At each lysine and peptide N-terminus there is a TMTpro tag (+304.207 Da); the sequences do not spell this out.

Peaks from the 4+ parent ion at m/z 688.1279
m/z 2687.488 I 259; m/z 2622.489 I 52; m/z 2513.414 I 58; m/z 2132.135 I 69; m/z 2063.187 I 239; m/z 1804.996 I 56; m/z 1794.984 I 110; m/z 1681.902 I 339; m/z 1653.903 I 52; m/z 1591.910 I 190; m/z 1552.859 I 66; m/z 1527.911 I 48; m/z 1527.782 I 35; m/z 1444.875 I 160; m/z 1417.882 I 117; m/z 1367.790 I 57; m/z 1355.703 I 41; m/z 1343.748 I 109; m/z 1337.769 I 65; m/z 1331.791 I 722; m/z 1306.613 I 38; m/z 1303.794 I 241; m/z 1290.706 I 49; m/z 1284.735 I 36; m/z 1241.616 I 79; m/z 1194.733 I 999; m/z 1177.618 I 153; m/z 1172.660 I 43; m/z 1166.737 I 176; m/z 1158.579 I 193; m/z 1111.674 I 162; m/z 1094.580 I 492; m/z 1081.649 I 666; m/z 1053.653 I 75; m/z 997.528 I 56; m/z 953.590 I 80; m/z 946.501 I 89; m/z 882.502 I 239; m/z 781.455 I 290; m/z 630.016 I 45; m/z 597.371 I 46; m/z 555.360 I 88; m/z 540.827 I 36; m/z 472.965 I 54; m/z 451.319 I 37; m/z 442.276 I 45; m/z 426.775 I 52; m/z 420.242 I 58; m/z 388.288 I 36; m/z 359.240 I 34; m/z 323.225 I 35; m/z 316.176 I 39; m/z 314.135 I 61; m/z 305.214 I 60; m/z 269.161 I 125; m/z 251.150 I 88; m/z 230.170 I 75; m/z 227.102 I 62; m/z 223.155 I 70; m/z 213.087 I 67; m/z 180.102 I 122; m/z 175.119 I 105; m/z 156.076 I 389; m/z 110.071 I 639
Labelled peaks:
imm. H: 110.071
y_1: 175.119
int(PD): 213.087
int(IH-28): 223.155
int(PE): 227.102
int(IH): 251.150
cleaved tag: 305.214
int(PDT): 314.135
y_3: 359.240
b_1: 420.242
b_2^2: 426.775
y_4-64: 442.276
y_5-64: 555.360
y_7-64: 781.455
y_8-64: 882.502
y_8: 946.501
b_3: 953.590
y_9-64: 997.528
a_4: 1053.653
b_4: 1081.649
y_10-64: 1094.580
y_10: 1158.579
a_5: 1166.737
b_5: 1194.733
y_11-64: 1241.616
a_6: 1303.794
b_6: 1331.791
b_7: 1444.875
b_8-64: 1527.911
b_8: 1591.910
Peptide: DKTQIHIM[+15.9949]PDTPEIM[+15.9949]LAR
Chance of being right: 99%
Mods: oxidation on M8 and oxidation on M15
Bonds covered: 11 of 17
Source protein: Nebulin (Neb, A0A571BF58)
Taxon: Mus musculus
Precursor neutral mass: 2748.482 Da

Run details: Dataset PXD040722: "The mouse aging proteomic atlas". The sample analysed here came from Mus musculus. Conditions of this sample: strain: C57BL/6J; genotype: wild type; mixed in run: ages 6, 15, 24 and 30 months. The digestion used trypsin. Mass spectrometer used: Orbitrap Fusion Lumos.